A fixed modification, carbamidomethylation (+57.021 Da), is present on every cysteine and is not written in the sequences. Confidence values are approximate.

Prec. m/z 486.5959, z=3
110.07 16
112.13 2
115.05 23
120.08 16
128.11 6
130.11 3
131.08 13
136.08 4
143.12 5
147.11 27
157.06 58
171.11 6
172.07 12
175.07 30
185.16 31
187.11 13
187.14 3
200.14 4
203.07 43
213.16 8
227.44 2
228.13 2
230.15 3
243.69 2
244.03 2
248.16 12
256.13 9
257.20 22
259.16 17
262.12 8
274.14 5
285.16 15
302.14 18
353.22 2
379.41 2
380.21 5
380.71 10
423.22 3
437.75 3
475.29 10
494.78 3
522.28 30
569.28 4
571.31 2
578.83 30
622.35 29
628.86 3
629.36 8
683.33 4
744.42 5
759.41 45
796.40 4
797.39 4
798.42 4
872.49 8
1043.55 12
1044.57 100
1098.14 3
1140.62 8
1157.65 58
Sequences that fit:
- SDVIGNIHFNLTK | firm, 99%
Modifications: none
Calculated monoisotopic mass: 1456.7674 Da
Species: Drosophila melanogaster
Order not shown by the fragments: S1-D2, G5-N6, N10-L11
Ion assignments: 110.07: immonium H; 120.08: immonium F; 143.12: int(IG-CO); 147.11: y1+; 171.11: int(IG); 172.07: int(GN); 175.07: a2+; 185.16: int(VI-CO); 200.14: int(NI-CO); 203.07: b2+; 213.16: int(VI); 228.13: int(NI); 230.15: y2-H2O+; 248.16: y2+; 262.12: int(FN); 274.14: a3+; 302.14: b3+; 380.21: y6++; 475.29: y4+; 522.28: y9++; 578.83: y10++; 622.35: y5+; 759.41: y6+; 872.49: y7+; 1043.55: y9+

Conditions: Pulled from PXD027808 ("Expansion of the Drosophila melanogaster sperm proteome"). Species: Drosophila melanogaster. Sample conditions: strain: w1118; material: sperm from seminal vesicles; time: 7 days old; medium: cornmeal medium. The digesting enzyme was trypsin. Source instrument: Q Exactive.